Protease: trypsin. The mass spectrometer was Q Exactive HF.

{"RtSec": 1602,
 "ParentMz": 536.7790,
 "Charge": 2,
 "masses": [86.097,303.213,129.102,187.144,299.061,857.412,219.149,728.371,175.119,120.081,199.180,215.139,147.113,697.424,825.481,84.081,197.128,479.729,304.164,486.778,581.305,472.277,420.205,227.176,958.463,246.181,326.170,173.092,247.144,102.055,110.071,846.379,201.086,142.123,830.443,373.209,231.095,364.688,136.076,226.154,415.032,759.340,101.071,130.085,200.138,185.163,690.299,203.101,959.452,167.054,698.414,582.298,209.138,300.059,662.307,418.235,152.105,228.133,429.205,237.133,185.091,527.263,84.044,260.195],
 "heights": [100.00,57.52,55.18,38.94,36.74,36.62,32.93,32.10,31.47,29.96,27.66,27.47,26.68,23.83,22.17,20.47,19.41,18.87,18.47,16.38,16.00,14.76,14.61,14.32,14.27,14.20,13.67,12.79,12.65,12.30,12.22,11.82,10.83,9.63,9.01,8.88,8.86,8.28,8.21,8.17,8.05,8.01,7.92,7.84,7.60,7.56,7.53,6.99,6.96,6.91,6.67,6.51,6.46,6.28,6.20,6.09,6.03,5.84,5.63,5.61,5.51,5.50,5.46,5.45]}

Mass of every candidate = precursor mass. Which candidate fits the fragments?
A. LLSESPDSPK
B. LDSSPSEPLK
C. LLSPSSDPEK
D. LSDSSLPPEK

LLSPSSDPEK, option C. b and y ions matched: 5 for A, 3 for B, 7 for C and 3 for D.

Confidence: highly likely, 95%
Peak identities: 84.044 E-H2O immonium; 84.081 K-NH3 immonium; 86.097 L/I immonium; 102.055 E immonium; 129.102 y1-H2O; 130.085 y1-NH3; 147.113 y1; 199.180 a2; 227.176 b2; 373.209 y3; 662.307 y6; 759.340 y7; 846.379 y8; 959.452 y9
Probably mixed in: LTEFYDKR, charge 2, m/z 536.28; its peaks: 175.119 y1; 215.139 b2; 303.213 y2; 581.305 y4; 728.371 y5; 857.412 y6; 958.463 y7